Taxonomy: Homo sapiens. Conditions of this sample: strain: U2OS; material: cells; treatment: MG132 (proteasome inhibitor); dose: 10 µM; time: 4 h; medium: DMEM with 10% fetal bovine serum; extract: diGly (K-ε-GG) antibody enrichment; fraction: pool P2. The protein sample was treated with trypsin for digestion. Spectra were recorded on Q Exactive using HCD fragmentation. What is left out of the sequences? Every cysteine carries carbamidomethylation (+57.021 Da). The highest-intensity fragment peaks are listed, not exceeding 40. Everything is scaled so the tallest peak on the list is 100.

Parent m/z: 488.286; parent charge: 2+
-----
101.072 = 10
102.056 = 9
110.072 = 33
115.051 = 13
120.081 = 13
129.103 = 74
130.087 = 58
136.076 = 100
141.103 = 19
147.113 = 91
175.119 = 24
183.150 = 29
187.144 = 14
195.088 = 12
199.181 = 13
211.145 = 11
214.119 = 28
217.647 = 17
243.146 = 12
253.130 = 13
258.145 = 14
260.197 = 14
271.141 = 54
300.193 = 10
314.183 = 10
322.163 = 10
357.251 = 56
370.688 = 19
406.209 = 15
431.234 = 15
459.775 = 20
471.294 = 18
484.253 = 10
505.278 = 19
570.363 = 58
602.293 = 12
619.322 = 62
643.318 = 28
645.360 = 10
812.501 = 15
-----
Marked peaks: 147.113 [y1 +K] | 260.197 [y2 +I] | 357.251 [y3 +P] | 471.294 [y4 +N] | 570.363 [y5 +V] | 812.501 [y6 +K(gg)] | 406.209 [b2 +YK(gg)] | 505.278 [b3 +V] | 619.322 [b4 +N] | 129.103 [y1-H2O] | 130.087 [y1-NH3] | 602.293 [b4-NH3] | 183.150 [internal PI-CO] | 211.145 [internal PI] | 214.119 [internal VN] | 136.076 [imm Y]
Peptide: YK(gg)VNPIK
Confidence in the match: 0.99
Modified residues: a diglycine remnant of ubiquitin on K2
Intensity explained: 62%
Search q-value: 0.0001
Residues the ladder does not order: none